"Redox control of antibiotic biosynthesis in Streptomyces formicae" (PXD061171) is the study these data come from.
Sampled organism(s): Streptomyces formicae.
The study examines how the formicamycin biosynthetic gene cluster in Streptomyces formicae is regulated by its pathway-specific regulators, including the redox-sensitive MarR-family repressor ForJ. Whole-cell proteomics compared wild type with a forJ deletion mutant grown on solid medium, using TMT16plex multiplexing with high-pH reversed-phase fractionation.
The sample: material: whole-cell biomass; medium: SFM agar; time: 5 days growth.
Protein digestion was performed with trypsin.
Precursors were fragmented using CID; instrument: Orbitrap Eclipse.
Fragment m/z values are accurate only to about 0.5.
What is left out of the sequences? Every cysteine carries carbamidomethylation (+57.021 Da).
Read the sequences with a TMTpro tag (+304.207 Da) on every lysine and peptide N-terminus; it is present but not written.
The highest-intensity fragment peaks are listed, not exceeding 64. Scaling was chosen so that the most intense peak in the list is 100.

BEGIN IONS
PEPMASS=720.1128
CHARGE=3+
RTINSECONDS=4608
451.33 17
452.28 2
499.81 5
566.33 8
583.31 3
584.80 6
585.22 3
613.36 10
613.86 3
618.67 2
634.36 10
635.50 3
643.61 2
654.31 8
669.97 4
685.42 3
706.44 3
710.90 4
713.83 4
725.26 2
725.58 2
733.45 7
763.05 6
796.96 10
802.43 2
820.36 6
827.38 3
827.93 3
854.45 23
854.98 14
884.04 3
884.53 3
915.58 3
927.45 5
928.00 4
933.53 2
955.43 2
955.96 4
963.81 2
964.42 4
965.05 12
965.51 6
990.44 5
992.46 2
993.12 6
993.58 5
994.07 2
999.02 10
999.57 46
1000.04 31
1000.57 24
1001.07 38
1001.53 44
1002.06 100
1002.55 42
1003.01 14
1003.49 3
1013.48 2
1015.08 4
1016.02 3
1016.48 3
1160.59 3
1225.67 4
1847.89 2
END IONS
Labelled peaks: 451.33 [y1] | 566.33 [y2] | 499.81 [y3 2+] | 1225.67 [y6] | 613.36 [y6 2+] | 669.97 [y7 2+] | 763.05 [y9 2+] | 884.04 [y11 2+] | 634.36 [b3] | 733.45 [b4] | 820.36 [b5] | 933.53 [b6] | 990.44 [b7] | 1160.59 [b9] | 796.96 [b10 2+] | 854.45 [b11 2+] | 802.43 [b5-H2O] | 915.58 [b6-H2O] | 452.28 [y1 M+1] | 635.50 [b3 M+1]
Top candidate: SLEVSLGGLKDK
Probability correct: 99%
Other possibilities: -
PTMs: only the fixed ones
Molecular formula: C78[13C]21H171N17[15N]6O28
Precursor mass error: -1.1 ppm
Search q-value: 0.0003
Protein match: Outer membrane stress sensor protease DegS (KY5_2774, A0A291Q840)
Protein positions: 802-813